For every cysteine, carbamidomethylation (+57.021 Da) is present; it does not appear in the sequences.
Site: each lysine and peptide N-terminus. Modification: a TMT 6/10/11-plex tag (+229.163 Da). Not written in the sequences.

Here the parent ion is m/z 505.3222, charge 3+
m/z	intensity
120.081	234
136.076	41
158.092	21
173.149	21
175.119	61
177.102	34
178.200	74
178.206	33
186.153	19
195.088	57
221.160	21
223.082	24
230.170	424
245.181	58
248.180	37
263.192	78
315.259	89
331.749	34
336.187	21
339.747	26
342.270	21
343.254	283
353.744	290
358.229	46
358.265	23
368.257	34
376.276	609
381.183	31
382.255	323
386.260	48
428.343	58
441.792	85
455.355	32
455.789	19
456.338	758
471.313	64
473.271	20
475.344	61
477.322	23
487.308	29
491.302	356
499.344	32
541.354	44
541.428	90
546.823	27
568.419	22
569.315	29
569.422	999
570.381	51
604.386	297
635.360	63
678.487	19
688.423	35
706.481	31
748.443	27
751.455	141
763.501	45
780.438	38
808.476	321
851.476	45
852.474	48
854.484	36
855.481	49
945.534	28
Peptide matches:
- IIIHGFIDK (high)
Mods: only the fixed ones; Molecular formula: C67[13C]8H122N14[15N]2O16; Calculated monoisotopic mass: 1512.9434 Da; Mass error: +0.9 ppm; Bond coverage: 8 of 8; Neutral mass: 1512.945 Da; Residues whose order the peaks leave open: none
Ion assignments:
  120.081 imm F
  195.088 int(HG)
  230.170 intact tag
  315.259 a1
  343.254 b1
  353.744 b4^2
  358.265 y1-H2O
  376.276 y1
  382.255 b5^2
  428.343 a2
  455.789 b6^2
  456.338 b2
  473.271 y6^2
  491.302 y2
  541.428 a3
  569.422 b3
  604.386 y3
  678.487 a4
  706.481 b4
  751.455 y4
  763.501 b5
  808.476 y5
  945.534 y6

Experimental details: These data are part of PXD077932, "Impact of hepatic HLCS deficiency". The sample was taken from Mus musculus. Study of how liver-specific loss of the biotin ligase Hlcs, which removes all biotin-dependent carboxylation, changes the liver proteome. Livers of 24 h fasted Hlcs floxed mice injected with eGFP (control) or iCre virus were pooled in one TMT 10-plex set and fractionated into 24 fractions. Recorded for this sample: run type: fraction series; material: liver; genotype: Hlcs floxed; time: 24 h fasted; tmt mix: eGFP-injected control and iCre-injected Hlcs liver knockout; fraction: 24. Proteins were subjected to digestion with trypsin. The mass spectrometer used was Orbitrap Fusion Lumos, with HCD as the fragmentation method.